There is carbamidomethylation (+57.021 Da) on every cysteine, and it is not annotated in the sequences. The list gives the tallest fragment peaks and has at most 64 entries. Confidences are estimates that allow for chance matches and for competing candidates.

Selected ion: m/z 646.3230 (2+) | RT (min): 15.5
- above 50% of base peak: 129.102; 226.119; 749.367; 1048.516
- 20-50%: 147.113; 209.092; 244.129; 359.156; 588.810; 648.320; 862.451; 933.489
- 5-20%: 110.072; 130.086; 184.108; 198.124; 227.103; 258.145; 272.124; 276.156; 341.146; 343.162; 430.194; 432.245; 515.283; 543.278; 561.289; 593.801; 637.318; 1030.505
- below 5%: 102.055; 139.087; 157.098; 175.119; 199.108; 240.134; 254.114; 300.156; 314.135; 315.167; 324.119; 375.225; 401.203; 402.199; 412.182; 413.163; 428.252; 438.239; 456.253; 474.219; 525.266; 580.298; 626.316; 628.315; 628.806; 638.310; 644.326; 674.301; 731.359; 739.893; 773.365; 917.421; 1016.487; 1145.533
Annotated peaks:
147.113 → y1
276.156 → y2
375.225 → y3
432.245 → y4
561.289 → y5
648.320 → y6
749.367 → y7
862.451 → y8
933.489 → y9
1048.516 → y10
588.810 → y11²⁺
244.129 → b2
359.156 → b3
430.194 → b4
543.278 → b5
644.326 → b6
731.359 → b7
917.421 → b9
1016.487 → b10
1145.533 → b11
129.102 → y1-H2O
130.086 → y1-NH3
258.145 → y2-H2O
1030.505 → y10-H2O
580.298 → y11-NH3²⁺
226.119 → b2-H2O
227.103 → b2-NH3
341.146 → b3-H2O
412.182 → b4-H2O
413.163 → b4-NH3
525.266 → b5-H2O
626.316 → b6-H2O
402.199 → a4
515.283 → a5
637.318 → precursor-H2O²⁺
157.098 → internal-GV
300.156 → internal-DAL
315.167 → internal-KDA
401.203 → internal-DALT
428.252 → internal-KDAL
102.055 → immonium E
Proposed peptides: {"DKDALTSEGVEK": "99%"}
Mods: none
Elemental formula: C53H90N14O23
Theoretical neutral mass: 1290.6303 Da
Precursor error: +0.9 ppm
Explained intensity: 86%
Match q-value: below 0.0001
Species: Photorhabdus laumondii
Residues whose order the peaks leave open: none

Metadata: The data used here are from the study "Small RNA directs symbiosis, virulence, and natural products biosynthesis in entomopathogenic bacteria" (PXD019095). The sample was prepared from Photorhabdus laumondii. The digest was prepared with trypsin. Measurements were performed with Q Exactive as the instrument.